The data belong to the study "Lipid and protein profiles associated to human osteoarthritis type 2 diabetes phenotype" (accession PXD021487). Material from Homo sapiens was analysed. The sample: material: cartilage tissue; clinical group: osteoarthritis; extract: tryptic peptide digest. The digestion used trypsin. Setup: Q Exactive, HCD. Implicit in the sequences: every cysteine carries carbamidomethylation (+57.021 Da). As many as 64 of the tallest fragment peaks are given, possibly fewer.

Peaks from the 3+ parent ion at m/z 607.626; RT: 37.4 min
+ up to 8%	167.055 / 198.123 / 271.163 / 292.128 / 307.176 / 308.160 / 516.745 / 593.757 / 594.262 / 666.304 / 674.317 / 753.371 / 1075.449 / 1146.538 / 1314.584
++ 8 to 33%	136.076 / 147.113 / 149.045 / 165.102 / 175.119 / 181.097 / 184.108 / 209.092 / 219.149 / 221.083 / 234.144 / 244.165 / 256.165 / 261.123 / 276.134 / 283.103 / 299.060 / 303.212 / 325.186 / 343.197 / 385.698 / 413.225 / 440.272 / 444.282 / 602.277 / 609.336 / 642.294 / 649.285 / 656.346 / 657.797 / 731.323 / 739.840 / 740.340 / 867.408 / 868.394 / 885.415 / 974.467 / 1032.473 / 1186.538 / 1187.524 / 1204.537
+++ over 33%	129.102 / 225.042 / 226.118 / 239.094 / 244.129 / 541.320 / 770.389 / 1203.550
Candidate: DKVFQGNFDNDTHRK
Confidence in the match: 0.99
Formula: C78H117N25O26
Intensity explained: 55%
Cleavages seen: 12 of 14
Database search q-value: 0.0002
Source protein: EGF-like repeat and discoidin I-like domain-containing protein 3 (EDIL3, O43854)
Protein's organism: Homo sapiens
Measured neutral mass: 1819.856 Da
Order taken from the database: D1-K2, G6-N7
Identified fragments:
ion	m/z
y1-H2O	129.102
y1	147.113
b2-H2O	226.118
b2	244.129
y4^2	271.163
int FQ	276.134
y2	303.212
b3-H2O	325.186
b3	343.197
y6^2	385.698
y3	440.272
y8^2	516.745
y4	541.320
y10^2	602.277
y5	656.346
y11-NH3^2	657.797
y11^2	666.304
y12-NH3^2	731.323
y12^2	739.840
y12^2 isotope	740.340
y6	770.389
y7-H2O	867.408
y7-NH3	868.394
y7	885.415
y10	1203.550
y11-NH3	1314.584